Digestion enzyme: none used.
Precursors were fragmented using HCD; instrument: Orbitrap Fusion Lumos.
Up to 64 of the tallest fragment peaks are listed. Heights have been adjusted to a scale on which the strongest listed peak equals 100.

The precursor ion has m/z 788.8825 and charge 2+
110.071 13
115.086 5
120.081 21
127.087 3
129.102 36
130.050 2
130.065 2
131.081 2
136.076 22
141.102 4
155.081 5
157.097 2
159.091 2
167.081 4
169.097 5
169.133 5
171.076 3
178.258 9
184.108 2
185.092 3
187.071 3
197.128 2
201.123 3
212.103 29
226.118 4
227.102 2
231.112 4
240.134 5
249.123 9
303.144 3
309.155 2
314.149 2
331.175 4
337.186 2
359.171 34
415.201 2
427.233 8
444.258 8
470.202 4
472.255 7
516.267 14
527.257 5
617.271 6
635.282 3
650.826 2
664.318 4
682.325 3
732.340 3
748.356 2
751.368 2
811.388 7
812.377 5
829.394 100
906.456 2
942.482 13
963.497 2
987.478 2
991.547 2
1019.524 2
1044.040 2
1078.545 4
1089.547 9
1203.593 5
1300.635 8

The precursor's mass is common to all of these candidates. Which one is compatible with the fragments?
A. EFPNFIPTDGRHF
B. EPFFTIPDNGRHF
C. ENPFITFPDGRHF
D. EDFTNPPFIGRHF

Choose A, EFPNFIPTDGRHF.

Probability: 99%
Assigned peaks: 110.07 immonium H, 120.08 immonium F, 184.11 internal-PN-CO, 212.10 internal-PN, 249.12 a2, 303.14 y2, 359.17 internal-FPN, 415.20 y7++, 470.20 b4-H2O, 472.26 internal-PNFI, 516.27 y4, 527.26 internal-PTDGR, 617.27 b5-H2O, 635.28 b5, 650.83 y11++, 664.32 internal-PTDGRH, 732.34 y6, 811.39 y7-H2O, 812.38 y7-NH3, 829.39 y7, 942.48 y8, 1089.55 y9, 1203.59 y10, 1300.64 y11